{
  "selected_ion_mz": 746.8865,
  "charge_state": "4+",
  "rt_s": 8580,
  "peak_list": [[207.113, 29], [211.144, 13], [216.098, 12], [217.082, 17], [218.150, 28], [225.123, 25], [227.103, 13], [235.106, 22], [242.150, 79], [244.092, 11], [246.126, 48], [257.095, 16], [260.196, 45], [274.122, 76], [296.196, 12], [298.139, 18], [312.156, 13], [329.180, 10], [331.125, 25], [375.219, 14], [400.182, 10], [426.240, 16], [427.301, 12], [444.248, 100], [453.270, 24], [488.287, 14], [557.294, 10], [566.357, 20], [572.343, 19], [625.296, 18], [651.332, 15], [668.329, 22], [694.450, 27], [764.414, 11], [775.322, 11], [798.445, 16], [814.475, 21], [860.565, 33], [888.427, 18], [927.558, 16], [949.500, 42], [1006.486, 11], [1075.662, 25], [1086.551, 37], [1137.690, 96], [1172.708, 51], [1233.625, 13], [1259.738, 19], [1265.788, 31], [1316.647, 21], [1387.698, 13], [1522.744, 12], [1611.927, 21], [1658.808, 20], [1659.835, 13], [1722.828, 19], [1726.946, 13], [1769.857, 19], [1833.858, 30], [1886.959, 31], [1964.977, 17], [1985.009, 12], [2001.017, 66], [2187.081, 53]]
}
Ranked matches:
#1 IQLSENLWNC[Carbamidomethyl]DC[Carbamidomethyl]SVKPLIELKPEAK (99%)
Calculated monoisotopic mass: 2983.5147 Da
Source protein: Putative leucine-rich transmembrane proteins (A0A3Q0KPC2)
Residues: 215-239
Taxon: Schistosoma mansoni
Neutral mass: 2983.517 Da
Fragment assignments: y(4) 444.248; y(10) 1137.690; b(2) 242.150; y(17) 2001.017; y(18) 2187.081; y(16) 1886.959; y(11) 1265.788; y(2) 218.150; internal PLIELK 694.450; internal SEN 331.125; b(2)-NH3 225.123; internal PLIE 453.270; b(6)-NH3 668.329; y(7) 814.475; y(14) 1611.927; internal PLIEL 566.357; y(5) 572.343; internal PEA 298.139; internal SE 217.082; y(4)-H2O 426.240; b(7) 798.445; y(8) 927.558; internal PE 227.103; internal PL 211.144; y(15) 1726.946; internal EN-CO 216.098; internal EN 244.092; y(3)-H2O 329.180
Probable second peptide in the scan: IC[Carbamidomethyl]IQAEAAM[Oxidation]FHGQLFEDLK/3 at m/z 746.36, with y(2) 260.196; b(2) 274.122; y(5) 651.332; y(8) 949.500; y(10) 1233.625; y(13) 1522.744; y(15) 1722.828

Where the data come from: Sample origin: Schistosoma mansoni. Experimental condition: material: male posterior third (back end); time: adult, 45 days after mouse infection; sex: male. Digestion was done with trypsin.